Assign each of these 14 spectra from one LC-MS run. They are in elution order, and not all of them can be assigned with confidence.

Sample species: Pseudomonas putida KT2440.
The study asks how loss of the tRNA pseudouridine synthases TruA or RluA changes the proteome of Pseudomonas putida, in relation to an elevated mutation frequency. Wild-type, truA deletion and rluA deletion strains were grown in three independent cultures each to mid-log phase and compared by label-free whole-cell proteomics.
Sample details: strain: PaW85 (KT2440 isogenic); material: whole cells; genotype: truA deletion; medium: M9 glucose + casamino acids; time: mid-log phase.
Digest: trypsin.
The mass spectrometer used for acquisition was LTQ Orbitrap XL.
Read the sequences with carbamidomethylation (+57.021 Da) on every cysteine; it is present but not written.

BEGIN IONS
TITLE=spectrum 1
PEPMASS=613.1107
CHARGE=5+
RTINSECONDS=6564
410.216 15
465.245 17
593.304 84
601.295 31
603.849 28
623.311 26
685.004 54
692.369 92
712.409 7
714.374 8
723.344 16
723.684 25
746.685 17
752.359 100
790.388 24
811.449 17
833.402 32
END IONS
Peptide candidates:
#1 HVEVQVLSDGQGNAIHLGDRDCSLQRR via the M+2 peak (fairly confident)
Theoretical neutral mass: 3058.5115 Da
Matched intensity: 72%
Bonds covered: 8 of 26
From protein: Biotin carboxylase (accC, Q88QD6)
Assignments: 410.216 is y6++ | 465.245 is b4 | 593.304 is b5 | 623.311 is y16+++ | 685.004 is y18+++ | 692.369 is b6 | 723.344 is y19+++ | 723.684 is y19+++ iso1 | 752.359 is y20+++

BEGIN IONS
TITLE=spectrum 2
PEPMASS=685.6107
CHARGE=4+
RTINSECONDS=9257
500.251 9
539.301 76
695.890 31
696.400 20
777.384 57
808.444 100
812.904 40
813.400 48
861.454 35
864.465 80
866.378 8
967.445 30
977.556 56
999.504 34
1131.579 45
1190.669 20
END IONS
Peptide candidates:
#1 GVPVCAHMGLTPQTVNVLGGYKVQGR via the M+1 peak (tentative)
Assignments: 539.301 is y15+++ | 695.890 is y13++ | 808.444 is y15++ | 861.454 is y24+++ | 864.465 is y8 | 977.556 is y9 | 1131.579 is b22-H2O++ | 1190.669 is y11

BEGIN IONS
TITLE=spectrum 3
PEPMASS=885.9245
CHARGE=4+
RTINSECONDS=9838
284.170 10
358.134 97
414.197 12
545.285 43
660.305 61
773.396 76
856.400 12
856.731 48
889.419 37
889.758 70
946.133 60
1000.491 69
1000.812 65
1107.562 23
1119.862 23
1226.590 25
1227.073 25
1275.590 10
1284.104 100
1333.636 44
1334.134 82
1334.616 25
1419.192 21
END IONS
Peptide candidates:
#1 AINDQYGIVN(deam)GHVETVHSFTNDQNLIDNFHK (tentative)
#2 AINDQYGIVNGHVETVHSFTN(deam)DQNLIDNFHK (doubtful)
#3 ALNDQYGIVNGHVETVHSFTN(deam)DQNLIDNFHK (doubtful)
#4 AINDQYGIVNGHVETVHSFTNDQN(deam)LIDNFHK (doubtful)
Assignments for the first candidate: 284.170 is y2 | 358.134 is internal NDQ | 414.197 is b4 | 545.285 is y4 | 660.305 is y5 | 773.396 is y6 | 856.400 is y22+++ | 889.419 is y23+++ | 889.758 is y23+++ iso1 | 946.133 is y25+++ | 1000.491 is y26+++ | 1226.590 is y21++ | 1275.590 is y22-NH3++ | 1284.104 is y22++ | 1333.636 is y23++ | 1334.134 is y23++ iso1

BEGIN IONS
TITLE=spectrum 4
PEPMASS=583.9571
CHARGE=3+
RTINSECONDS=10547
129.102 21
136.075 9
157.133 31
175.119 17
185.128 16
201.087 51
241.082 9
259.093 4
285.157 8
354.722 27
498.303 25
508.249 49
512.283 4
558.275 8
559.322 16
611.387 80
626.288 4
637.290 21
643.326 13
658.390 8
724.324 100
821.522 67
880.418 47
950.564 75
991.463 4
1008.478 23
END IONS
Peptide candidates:
#1 ALVNNMVQGVSQ(deam)GFER (confident)
Theoretical neutral mass: 1748.8516 Da
Matched intensity: 46%
Bonds covered: 9 of 15
From protein: Large ribosomal subunit protein uL6 (rplF, Q88QM0)
Assignments: 157.133 is a2 | 175.119 is y1 | 185.128 is b2 | 285.157 is internal VQG | 508.249 is y4 | 512.283 is b5 | 626.288 is b6-NH3 | 637.290 is y5 | 643.326 is b6 | 724.324 is y6 | 880.418 is y8 | 991.463 is y9-NH3 | 1008.478 is y9

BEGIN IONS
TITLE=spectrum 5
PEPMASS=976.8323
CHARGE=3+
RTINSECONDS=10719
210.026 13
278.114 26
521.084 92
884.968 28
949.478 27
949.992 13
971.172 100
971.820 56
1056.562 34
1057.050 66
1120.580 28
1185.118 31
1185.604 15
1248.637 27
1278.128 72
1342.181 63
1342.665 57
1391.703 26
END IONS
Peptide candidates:
#1 RSVLEAENSAEREALLETLQEGQ(deam)QVK (tentative)
#2 RSVLEAENSAEREALLETLQEGQQ(deam)VK (doubtful)
#3 RSVLEAENSAEREALLETLQ(deam)EGQQVK (doubtful)
The doubt is over which residue is modified.
From protein: 30S ribosomal protein S1 (rpsA, Q88M03)
Assignments for the first candidate: 884.968 is b16++ | 949.478 is b17++ | 971.172 is p-NH3+++ | 1056.562 is b19++ | 1120.580 is b20++ | 1185.118 is b21++ | 1278.128 is b23++ | 1342.181 is b24++ | 1342.665 is b12 | 1391.703 is b25++

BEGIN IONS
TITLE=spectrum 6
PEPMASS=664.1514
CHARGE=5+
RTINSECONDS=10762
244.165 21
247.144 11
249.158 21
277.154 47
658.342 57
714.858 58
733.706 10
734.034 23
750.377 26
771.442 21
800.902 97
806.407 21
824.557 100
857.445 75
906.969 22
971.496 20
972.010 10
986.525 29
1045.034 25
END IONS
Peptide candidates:
#1 REGITTLASGLQFEVLTAGEGAKPTREDNVR via the M+1 peak (fairly confident)
Theoretical neutral mass: 3314.7219 Da
Matched intensity: 62%
Bonds covered: 10 of 30
From protein: Peptidyl-prolyl cis-trans isomerase (fklB-I, Q88Q14)
Assignments: 658.342 is b6 | 714.858 is y13++ | 750.377 is y14++ | 771.442 is b7 | 800.902 is y15++ | 857.445 is y16++ | 906.969 is y17++ | 971.496 is y18++ | 986.525 is b10 | 1045.034 is y19++

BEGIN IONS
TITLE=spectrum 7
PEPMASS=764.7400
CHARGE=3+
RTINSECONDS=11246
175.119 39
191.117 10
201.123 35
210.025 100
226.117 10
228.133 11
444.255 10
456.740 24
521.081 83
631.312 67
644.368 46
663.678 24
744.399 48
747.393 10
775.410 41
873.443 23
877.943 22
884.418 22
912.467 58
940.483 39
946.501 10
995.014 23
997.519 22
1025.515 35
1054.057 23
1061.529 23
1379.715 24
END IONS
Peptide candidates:
#1 SPLDGEGRPFPLLHMSLPTRA via the M+1 peak (fairly confident)
Theoretical neutral mass: 2290.1892 Da
Matched intensity: 28%
Bonds covered: 6 of 20
From protein: Acetyltransferase, GNAT family (PP_2073, Q88L62)
Assignments: 444.255 is y4 | 456.740 is y8++ | 644.368 is y6 | 775.410 is y7 | 912.467 is y8 | 997.519 is y18++ | 1054.057 is y19++ | 1379.715 is b13

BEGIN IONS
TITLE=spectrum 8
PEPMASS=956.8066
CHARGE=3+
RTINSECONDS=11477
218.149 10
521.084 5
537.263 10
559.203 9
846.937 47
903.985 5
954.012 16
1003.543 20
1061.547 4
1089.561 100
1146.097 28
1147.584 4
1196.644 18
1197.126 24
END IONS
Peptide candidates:
#1 SSGDETIGDVTLPAYRGDIVNGIGFDAK via the M+1 peak (fairly confident)
Theoretical neutral mass: 2866.3985 Da
Matched intensity: 86%
Bonds covered: 8 of 27
From protein: Phospho-2-dehydro-3-deoxyheptonate aldolase (aroH, Q88LR3)
Assignments: 218.149 is y2 | 537.263 is y5 | 559.203 is b6-H2O | 846.937 is y16++ | 954.012 is y18++ | 1003.543 is y19++ | 1089.561 is y21++ | 1146.097 is y22++ | 1196.644 is y23++

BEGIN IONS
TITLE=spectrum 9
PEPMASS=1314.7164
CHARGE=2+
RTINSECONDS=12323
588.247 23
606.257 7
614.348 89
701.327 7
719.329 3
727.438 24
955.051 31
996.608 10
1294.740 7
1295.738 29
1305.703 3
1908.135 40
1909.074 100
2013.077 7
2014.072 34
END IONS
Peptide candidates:
#1 SATQSMIPSKTGAAEAVGLVLPELAGK via the M+2 peak (tentative)
Assignments: 588.247 is b6-H2O | 606.257 is b6 | 614.348 is y6 | 701.327 is b7-H2O | 719.329 is b7 | 727.438 is y7 | 996.608 is y10 | 1295.738 is y13 | 2013.077 is b21 | 2014.072 is b21 iso1

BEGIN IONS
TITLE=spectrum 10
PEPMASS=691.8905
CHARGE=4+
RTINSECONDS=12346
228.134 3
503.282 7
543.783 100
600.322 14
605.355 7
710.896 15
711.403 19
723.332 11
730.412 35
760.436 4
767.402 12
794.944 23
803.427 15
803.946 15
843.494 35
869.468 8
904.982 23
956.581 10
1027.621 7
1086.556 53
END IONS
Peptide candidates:
#1 GKLTGN(deam)AIRVPTPNVSMAILNLNLEK (tentative)
#2 GKLTGNAIRVPTPN(deam)VSMAILNLNLEK (doubtful)
The doubt is over which residue is modified.
Assignments for the first candidate: 228.134 is internal LN | 503.282 is y4 | 605.355 is b12++ | 710.896 is b14++ | 711.403 is b14++ iso1 | 730.412 is y6 | 760.436 is b15++ | 794.944 is b16-H2O++ | 803.946 is b16++ | 843.494 is y7 | 869.468 is b17++ | 904.982 is b18++ | 956.581 is y8 | 1027.621 is y9

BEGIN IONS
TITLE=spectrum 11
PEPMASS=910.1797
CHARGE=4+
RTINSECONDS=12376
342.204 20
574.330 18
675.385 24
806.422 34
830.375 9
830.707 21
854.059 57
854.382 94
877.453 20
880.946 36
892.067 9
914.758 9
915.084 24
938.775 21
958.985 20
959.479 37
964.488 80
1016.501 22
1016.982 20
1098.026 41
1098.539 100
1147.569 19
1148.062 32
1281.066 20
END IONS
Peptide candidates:
#1 N(deam)AADASQHASGASEQAHGGREVVEEAISAMTALSQR (doubtful)
#2 NAADASQHASGASEQAHGGREVVEEAISAMTALSQR via the M+1 peak (doubtful)
#3 NAADASQ(deam)HASGASEQAHGGREVVEEAISAMTALSQR (doubtful)
#4 NAADASQHASGASEQ(deam)AHGGREVVEEAISAMTALSQR (doubtful)
Assignments for the first candidate: 574.330 is y5 | 675.385 is y6 | 806.422 is y7 | 830.707 is b25+++ | 854.382 is b26+++ | 877.453 is y8 | 892.067 is b27+++ | 964.488 is y9 | 1098.026 is y21-NH3++ | 1281.066 is b26++

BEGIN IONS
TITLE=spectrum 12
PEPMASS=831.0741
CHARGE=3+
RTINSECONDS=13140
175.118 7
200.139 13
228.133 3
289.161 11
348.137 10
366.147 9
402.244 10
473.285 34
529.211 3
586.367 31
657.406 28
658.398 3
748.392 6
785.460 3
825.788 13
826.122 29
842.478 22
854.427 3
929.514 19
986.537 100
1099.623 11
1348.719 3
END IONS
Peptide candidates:
#1 MSFYM(ox)QSLGEEAIGSGQALALNR via the M+2 peak (fairly confident)
Theoretical neutral mass: 2488.1726 Da
Matched intensity: 85%
Bonds covered: 13 of 22
Assignments: 175.118 is y1 | 200.139 is internal LN-CO | 228.133 is internal LN | 289.161 is y2 | 348.137 is b3-H2O | 366.147 is b3 | 402.244 is y3 | 473.285 is y4 | 529.211 is b4 | 586.367 is y5 | 657.406 is y6 | 785.460 is y7 | 842.478 is y8 | 929.514 is y9 | 986.537 is y10 | 1099.623 is y11

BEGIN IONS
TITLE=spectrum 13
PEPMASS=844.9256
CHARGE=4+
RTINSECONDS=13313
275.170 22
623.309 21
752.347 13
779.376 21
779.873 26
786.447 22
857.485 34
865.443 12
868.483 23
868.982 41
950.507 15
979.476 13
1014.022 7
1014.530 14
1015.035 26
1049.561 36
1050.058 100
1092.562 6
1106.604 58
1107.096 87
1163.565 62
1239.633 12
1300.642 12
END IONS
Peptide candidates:
#1 VKYNITPEFFVQVGAFEQNPSNLETGNGFK via the M+2 peak (tentative)
Assignments: 623.309 is y6 | 752.347 is y7 | 865.443 is y8 | 979.476 is y9 | 1092.562 is b9 | 1163.565 is y11 | 1239.633 is b10

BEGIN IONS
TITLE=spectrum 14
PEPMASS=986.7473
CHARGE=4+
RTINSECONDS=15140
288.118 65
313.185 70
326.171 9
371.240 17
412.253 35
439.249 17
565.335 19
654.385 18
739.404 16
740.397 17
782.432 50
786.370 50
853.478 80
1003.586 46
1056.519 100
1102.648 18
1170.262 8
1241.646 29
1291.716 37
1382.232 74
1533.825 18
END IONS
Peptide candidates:
#1 SEAFPTENFGVPLAGSLIPWIDKELPNGQSREEWK via the M+2 peak (tentative)
#2 SDAYPTENFGVPLAGSLIPWIDKELPNGQSREEWK (doubtful)
#3 SEAFPTEN(deam)FGVPLAGSLIPWIDKELPNGQSREEWK via the M+1 peak (doubtful)
Assignments for the first candidate: 288.118 is b3 | 1056.519 is y17++ | 1241.646 is y21++ | 1382.232 is y24++ | 1533.825 is y27++